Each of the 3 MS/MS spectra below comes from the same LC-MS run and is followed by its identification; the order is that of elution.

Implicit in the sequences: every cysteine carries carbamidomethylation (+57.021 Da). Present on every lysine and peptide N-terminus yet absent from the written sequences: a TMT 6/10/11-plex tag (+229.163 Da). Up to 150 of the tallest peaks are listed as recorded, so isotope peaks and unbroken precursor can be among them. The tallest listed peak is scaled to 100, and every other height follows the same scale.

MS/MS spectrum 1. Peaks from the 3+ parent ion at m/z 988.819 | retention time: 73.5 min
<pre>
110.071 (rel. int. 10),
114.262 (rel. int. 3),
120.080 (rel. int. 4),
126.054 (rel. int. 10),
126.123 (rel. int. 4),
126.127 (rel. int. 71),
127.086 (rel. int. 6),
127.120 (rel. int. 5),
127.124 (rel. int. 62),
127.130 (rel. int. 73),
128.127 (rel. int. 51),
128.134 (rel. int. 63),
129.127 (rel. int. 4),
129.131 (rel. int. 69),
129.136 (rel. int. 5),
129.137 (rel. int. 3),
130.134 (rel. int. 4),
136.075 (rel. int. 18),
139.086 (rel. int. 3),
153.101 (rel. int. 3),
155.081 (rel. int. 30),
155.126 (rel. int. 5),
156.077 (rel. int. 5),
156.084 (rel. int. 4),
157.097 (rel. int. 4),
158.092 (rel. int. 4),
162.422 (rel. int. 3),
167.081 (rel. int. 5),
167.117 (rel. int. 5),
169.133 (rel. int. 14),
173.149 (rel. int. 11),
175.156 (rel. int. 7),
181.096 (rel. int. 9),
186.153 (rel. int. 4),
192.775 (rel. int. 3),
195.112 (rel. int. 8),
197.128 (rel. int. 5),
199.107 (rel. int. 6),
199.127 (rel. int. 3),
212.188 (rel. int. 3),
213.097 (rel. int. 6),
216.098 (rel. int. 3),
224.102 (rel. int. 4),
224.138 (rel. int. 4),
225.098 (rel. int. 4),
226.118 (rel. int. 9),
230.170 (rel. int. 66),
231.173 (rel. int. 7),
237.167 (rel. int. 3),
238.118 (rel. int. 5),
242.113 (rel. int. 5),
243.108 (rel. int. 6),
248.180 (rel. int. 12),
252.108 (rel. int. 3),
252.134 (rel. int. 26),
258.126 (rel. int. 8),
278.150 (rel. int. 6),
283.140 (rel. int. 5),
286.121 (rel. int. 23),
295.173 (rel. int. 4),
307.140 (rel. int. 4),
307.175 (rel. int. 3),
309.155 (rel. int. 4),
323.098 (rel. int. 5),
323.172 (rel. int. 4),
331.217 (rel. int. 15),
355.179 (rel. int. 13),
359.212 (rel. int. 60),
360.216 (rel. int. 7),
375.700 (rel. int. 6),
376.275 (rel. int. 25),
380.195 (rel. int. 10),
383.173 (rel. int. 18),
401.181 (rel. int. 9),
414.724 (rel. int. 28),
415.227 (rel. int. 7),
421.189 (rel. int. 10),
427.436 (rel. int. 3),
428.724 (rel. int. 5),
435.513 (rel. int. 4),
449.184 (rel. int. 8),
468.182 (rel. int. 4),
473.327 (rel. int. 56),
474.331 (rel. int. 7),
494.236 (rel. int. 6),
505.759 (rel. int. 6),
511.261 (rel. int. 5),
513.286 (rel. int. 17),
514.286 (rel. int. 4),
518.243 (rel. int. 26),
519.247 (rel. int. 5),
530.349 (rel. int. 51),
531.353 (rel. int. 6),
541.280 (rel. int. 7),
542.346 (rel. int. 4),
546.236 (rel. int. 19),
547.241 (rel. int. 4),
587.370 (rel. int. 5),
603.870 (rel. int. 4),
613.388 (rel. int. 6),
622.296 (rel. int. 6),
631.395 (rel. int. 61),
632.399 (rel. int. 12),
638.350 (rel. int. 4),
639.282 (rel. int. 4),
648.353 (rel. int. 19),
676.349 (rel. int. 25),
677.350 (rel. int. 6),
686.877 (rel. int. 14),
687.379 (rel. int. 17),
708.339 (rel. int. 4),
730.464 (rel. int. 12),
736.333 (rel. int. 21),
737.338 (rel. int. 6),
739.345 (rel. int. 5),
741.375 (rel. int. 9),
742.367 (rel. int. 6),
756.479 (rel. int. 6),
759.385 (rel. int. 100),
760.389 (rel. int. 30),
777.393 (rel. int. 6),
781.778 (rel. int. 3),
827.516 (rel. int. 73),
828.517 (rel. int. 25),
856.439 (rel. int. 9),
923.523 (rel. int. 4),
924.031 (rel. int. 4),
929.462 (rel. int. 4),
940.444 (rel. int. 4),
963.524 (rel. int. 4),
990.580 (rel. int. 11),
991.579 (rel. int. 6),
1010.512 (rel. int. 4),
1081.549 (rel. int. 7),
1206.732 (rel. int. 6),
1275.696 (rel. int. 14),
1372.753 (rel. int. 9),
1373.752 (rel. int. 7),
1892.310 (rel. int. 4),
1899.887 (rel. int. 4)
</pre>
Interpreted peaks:
* 126.123 = reporter
* 126.127 = reporter
* 127.086 = int PG-CO
* 127.120 = reporter
* 127.124 = reporter
* 127.130 = reporter
* 128.127 = reporter
* 128.134 = reporter
* 129.127 = reporter
* 129.131 = reporter
* 129.136 = reporter
* 129.137 = reporter
* 130.134 = reporter
* 136.075 = imm(Y)
* 155.081 = int PG
* 156.084 = int PG M+1
* 167.117 = int PP-CO
* 169.133 = int PV-CO
* 195.112 = int PP
* 197.128 = int PV
* 226.118 = int PGA
* 230.170 = tag ion
* 231.173 = tag ion M+1
* 237.167 = y2^2
* 243.108 = int NQ
* 252.134 = int PPG
* 283.140 = int PGAG
* 286.121 = int PGM
* 309.155 = int NPP
* 323.172 = int PPGA
* 331.217 = a1
* 359.212 = b1
* 360.216 = b1 M+1
* 376.275 = y1
* 380.195 = int PPGAG
* 383.173 = int PPGM
* 449.184 = int PGMY
* 473.327 = y2
* 474.331 = y2 M+1
* 494.236 = int PPGAGN
* 513.286 = b3
* 514.286 = b3 M+1
* 530.349 = y3
* 531.353 = y3 M+1
* 546.236 = int PPGMY
* 547.241 = int PPGMY M+1
* 613.388 = y4-H2O
* 631.395 = y4
* 632.399 = y4 M+1
* 638.350 = y10^2
* 648.353 = a4
* 676.349 = b4
* 677.350 = b4 M+1
* 686.877 = y11^2
* 687.379 = y11^2 M+1
* 730.464 = y5
* 759.385 = b5-H3PO4
* 760.389 = b5-H3PO4 M+1
* 827.516 = y6
* 828.517 = y6 M+1
* 856.439 = b6-H3PO4
* 990.580 = y7
* 991.579 = y7 M+1
* 1010.512 = b8-H3PO4
* 1081.549 = b9-H3PO4
* 1275.696 = y10
* 1372.753 = y11
* 1373.752 = y11 M+1
Best match: EPGYT(ph)PPGAGNQNPPGMYPVTGPK
Reliability: very strong
Elemental formula: C124[13C]8H201N30[15N]2O41PS
Protein match: Lipoma-preferred partner (LPP, Q93052)
Residues: 329-352
Species: Homo sapiens

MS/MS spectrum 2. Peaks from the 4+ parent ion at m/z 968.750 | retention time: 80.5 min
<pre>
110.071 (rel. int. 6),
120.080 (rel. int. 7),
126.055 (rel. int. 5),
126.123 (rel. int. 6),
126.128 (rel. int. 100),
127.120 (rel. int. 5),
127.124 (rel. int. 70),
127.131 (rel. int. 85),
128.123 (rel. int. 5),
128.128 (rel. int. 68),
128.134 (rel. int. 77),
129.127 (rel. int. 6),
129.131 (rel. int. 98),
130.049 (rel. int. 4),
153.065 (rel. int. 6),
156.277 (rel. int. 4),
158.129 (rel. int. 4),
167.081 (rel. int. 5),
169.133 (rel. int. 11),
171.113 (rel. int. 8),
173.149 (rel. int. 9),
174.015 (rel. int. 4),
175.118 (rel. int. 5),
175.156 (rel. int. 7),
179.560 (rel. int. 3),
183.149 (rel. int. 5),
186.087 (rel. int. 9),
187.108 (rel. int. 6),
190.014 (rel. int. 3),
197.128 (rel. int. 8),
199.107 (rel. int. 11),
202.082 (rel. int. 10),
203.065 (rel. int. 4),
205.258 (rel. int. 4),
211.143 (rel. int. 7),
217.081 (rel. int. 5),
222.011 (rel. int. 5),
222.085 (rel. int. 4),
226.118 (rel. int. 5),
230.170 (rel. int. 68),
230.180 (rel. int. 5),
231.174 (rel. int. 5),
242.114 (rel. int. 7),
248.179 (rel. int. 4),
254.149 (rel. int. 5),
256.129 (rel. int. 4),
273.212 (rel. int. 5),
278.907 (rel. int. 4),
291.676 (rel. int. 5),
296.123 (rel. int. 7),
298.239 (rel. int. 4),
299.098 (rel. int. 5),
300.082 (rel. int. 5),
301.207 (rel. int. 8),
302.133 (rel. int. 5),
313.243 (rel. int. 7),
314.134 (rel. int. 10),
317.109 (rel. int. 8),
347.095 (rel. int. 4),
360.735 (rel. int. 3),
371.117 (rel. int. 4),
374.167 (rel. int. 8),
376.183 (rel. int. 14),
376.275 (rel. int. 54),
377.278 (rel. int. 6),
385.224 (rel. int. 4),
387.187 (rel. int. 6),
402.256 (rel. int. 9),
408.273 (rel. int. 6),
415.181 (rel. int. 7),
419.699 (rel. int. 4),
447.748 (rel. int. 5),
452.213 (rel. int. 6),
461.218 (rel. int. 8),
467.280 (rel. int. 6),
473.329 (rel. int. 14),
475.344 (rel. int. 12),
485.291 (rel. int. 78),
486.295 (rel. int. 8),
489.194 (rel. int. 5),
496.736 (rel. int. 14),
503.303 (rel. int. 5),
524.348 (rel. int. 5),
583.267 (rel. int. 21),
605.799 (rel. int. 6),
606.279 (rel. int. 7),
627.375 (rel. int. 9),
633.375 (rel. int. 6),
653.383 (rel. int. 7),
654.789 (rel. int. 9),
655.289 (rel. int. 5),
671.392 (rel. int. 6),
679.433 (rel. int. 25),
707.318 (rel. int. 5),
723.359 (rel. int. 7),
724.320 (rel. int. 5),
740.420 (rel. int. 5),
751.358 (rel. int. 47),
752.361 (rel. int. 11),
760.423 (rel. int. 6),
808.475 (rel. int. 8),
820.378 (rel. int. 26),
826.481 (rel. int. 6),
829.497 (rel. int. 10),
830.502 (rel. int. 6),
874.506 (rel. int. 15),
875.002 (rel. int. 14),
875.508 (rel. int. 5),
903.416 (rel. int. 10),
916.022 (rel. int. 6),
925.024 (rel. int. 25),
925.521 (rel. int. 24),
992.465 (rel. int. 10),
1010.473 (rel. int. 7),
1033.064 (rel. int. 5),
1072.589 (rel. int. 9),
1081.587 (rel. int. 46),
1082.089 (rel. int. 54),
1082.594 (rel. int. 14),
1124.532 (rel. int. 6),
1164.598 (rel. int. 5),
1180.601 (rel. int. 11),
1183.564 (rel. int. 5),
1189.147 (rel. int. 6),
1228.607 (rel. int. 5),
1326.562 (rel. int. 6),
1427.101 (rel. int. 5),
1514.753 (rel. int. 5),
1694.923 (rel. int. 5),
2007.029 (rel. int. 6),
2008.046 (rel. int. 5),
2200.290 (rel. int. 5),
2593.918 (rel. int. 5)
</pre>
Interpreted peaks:
* 120.080 = imm(F)
* 126.123 = reporter
* 126.128 = reporter
* 127.120 = reporter
* 127.124 = reporter
* 127.131 = reporter
* 128.123 = reporter
* 128.128 = reporter
* 128.134 = reporter
* 129.127 = reporter
* 129.131 = reporter
* 171.113 = int VA
* 183.149 = int IP-CO
* 186.087 = int AN
* 199.107 = int PT
* 202.082 = int NS
* 203.065 = int SD
* 211.143 = int IP
* 217.081 = int TD
* 230.170 = tag ion
* 231.174 = tag ion M+1
* 256.129 = int PAS
* 273.212 = a1
* 296.123 = int PTD-H2O
* 299.098 = int NSD-H2O
* 301.207 = b1
* 302.133 = int SDV
* 314.134 = int PTD
* 317.109 = int NSD
* 374.167 = int STAN
* 376.275 = y1
* 377.278 = y1 M+1
* 387.187 = int DVAT
* 402.256 = b2
* 415.181 = int PTDT
* 475.344 = y2
* 485.291 = b3-H3PO4
* 486.295 = b3-H3PO4 M+1
* 583.267 = b3
* 653.383 = b5-H3PO4
* 679.433 = y4
* 723.359 = a5
* 740.420 = b6-H3PO4
* 751.358 = b5
* 752.361 = b5 M+1
* 760.423 = y9-H2O^2
* 808.475 = y5
* 820.378 = b6-H2O
* 826.481 = int PLKEE
* 874.506 = y11^2
* 875.002 = y11^2 M+1
* 875.508 = y11^2 M+2
* 916.022 = y12-H2O^2
* 925.024 = y12^2
* 925.521 = y12^2 M+1
* 992.465 = b8-H2O
* 1010.473 = b8
* 1033.064 = y14^2
* 1072.589 = y15-H2O^2
* 1081.587 = y15^2
* 1082.089 = y15^2 M+1
* 1082.594 = y15^2 M+2
* 1180.601 = y8
* 1228.607 = b11-H3PO4
* 1326.562 = b11
Best match: ATT(ph)PASTANSDVATIPTDTPLKEENEGFVK
Reliability: strong
Elemental formula: C157[13C]12H275N37[15N]3O60P
Protein match: C-Jun-amino-terminal kinase-interacting protein 4 (SPAG9, O60271)
Residues: 274-303
Species: Homo sapiens

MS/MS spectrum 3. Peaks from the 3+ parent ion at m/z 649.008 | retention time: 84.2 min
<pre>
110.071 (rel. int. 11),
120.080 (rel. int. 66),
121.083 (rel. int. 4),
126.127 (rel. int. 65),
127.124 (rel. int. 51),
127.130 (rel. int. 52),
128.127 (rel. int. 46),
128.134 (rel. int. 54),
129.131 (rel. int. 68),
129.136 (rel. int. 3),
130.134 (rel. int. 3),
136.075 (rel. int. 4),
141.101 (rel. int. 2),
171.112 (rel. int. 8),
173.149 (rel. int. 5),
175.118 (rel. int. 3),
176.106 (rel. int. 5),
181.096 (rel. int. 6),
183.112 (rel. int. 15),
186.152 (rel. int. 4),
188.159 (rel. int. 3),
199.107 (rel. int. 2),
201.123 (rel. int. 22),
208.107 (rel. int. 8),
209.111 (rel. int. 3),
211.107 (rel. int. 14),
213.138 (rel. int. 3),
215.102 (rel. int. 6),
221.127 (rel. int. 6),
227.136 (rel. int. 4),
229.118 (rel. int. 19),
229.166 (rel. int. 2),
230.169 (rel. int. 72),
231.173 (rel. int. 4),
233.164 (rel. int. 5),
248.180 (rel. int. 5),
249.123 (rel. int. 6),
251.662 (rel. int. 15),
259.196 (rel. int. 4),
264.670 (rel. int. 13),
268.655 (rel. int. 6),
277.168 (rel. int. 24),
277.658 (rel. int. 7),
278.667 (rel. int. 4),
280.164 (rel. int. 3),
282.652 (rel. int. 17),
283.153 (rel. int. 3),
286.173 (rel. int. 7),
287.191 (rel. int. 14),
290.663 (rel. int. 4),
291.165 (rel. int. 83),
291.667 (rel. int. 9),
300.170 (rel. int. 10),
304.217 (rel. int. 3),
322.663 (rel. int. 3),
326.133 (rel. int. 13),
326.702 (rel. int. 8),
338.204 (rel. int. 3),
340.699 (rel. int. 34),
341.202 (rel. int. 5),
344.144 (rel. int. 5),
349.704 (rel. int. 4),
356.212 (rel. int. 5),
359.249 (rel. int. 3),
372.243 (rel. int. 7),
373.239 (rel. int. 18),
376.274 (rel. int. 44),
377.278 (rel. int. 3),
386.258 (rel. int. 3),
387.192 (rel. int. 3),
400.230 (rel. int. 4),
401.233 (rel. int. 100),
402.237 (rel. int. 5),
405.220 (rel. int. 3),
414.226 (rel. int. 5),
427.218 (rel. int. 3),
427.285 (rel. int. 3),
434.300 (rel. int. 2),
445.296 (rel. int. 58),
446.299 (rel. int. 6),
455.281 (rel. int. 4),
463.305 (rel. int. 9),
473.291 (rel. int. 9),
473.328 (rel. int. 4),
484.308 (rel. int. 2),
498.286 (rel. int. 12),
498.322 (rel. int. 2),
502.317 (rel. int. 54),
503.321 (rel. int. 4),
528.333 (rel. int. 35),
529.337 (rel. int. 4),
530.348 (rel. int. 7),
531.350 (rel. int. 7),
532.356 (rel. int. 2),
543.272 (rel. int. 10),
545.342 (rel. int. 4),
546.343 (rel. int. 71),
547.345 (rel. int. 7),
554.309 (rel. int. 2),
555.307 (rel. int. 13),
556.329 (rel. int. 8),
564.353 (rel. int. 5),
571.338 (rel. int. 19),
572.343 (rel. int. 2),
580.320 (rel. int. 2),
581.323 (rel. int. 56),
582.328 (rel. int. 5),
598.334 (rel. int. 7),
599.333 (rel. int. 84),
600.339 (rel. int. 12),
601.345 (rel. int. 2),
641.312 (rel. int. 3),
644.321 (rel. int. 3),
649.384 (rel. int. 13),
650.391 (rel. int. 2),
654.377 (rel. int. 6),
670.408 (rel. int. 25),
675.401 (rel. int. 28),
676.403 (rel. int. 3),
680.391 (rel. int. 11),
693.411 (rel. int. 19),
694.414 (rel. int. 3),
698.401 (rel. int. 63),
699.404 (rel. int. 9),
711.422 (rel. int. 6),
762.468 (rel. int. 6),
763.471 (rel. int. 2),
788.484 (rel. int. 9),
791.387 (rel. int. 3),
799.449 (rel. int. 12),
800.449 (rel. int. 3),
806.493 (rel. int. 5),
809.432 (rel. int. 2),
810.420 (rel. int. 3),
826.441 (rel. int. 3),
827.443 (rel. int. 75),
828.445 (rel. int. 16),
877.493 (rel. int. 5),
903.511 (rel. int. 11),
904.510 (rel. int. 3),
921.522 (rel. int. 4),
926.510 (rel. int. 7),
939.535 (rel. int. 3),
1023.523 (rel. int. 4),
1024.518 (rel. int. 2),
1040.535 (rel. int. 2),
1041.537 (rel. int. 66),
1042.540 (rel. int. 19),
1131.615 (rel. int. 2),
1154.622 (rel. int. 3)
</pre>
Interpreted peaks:
* 120.080 = imm(F)
* 121.083 = imm(F) M+1
* 126.127 = reporter
* 127.124 = reporter
* 127.130 = reporter
* 128.127 = reporter
* 128.134 = reporter
* 129.131 = reporter
* 129.136 = reporter
* 130.134 = reporter
* 171.112 = int PT-CO
* 181.096 = int PT-H2O
* 183.112 = int TV-H2O
* 199.107 = int PT
* 201.123 = int TV
* 211.107 = int VE-H2O
* 215.102 = int VD
* 221.127 = int FT-CO
* 229.118 = int VE
* 230.169 = tag ion
* 231.173 = tag ion M+1
* 249.123 = int FT
* 259.196 = a1
* 287.191 = b1
* 322.663 = y3^2
* 326.133 = int EVD-H2O
* 344.144 = int EVD
* 359.249 = y1-NH3
* 373.239 = a2
* 376.274 = y1
* 377.278 = y1 M+1
* 387.192 = y4-H2O^2
* 401.233 = b2
* 402.237 = b2 M+1
* 427.218 = int PTVE
* 445.296 = y2-H3PO4
* 446.299 = y2-H3PO4 M+1
* 498.286 = b3
* 543.272 = y2
* 546.343 = y3-H3PO4
* 547.345 = y3-H3PO4 M+1
* 571.338 = a4
* 572.343 = a4 M+1
* 581.323 = b4-H2O
* 582.328 = b4-H2O M+1
* 599.333 = b4
* 600.339 = b4 M+1
* 601.345 = b4 M+2
* 641.312 = int PTVEVD
* 644.321 = y3
* 670.408 = a5
* 680.391 = b5-H2O
* 693.411 = y4-H3PO4
* 694.414 = y4-H3PO4 M+1
* 698.401 = b5
* 699.404 = b5 M+1
* 791.387 = y4
* 799.449 = a6
* 800.449 = a6 M+1
* 806.493 = y5-H3PO4
* 809.432 = b6-H2O
* 810.420 = b6-NH3
* 827.443 = b6
* 828.445 = b6 M+1
* 921.522 = y6-H3PO4
* 926.510 = b7
* 1023.523 = b8-H2O
* 1024.518 = b8-H2O M+1
* 1041.537 = b8
* 1042.540 = b8 M+1
* 1154.622 = b9
Best match: GNPTVEVDLFTS(ph)K
Reliability: strong
Elemental formula: C78[13C]8H140N17[15N]2O29P
Protein match: Alpha-enolase (ENO1, P06733)
Residues: 16-28
Species: Homo sapiens

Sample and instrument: Sample species: Homo sapiens. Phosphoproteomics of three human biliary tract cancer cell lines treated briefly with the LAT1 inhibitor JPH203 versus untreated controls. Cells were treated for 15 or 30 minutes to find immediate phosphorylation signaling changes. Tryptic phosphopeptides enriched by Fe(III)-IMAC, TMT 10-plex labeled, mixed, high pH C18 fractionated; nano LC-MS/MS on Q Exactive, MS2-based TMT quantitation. Recorded for this sample: material: biliary tract cancer cells; strain: KKU-100; time: 15 min; extract: Fe(III)-IMAC phosphopeptide enrichment. Digestion enzyme: trypsin. Spectra were acquired on Q Exactive.